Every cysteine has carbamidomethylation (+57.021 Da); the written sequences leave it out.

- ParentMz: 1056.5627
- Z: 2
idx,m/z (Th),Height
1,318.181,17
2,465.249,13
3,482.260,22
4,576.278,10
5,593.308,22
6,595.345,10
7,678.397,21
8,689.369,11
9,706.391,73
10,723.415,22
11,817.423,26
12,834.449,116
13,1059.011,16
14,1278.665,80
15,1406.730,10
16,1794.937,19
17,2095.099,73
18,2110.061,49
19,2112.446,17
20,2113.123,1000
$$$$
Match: GFLFQLQPGSIQNSISFTK [90%]
Modifications: none
Mass error: +2.7 ppm
Bonds covered: 7 of 18
Protein: Transcription termination factor 2, mitochondrial (Mterf2, Q8BKY8)
Position in protein: 253-271
Taxon: Mus musculus
Assignments: 482.26 y4; 595.35 y5; 1278.67 y12; 1406.73 y13; 1794.94 y16; 318.18 b3; 465.25 b4; 593.31 b5; 706.39 b6; 834.45 b7; 576.28 b5-NH3; 689.37 b6-NH3; 817.42 b7-NH3; 678.40 a6

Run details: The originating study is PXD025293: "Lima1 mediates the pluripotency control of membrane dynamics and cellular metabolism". Species: Mus musculus. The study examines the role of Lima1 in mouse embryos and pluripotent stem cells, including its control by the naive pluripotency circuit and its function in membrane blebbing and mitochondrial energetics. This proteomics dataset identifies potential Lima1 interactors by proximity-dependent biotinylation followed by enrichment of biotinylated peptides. The sample: treatment: proximity-dependent biotinylation of Lima1 interactors; extract: anti-biotin antibody enrichment of biotinylated peptides. Enzyme: trypsin. Analysis was carried out on timsTOF Pro. Processing: isotope clusters collapsed and converted to charge 1; other peaks left as measured.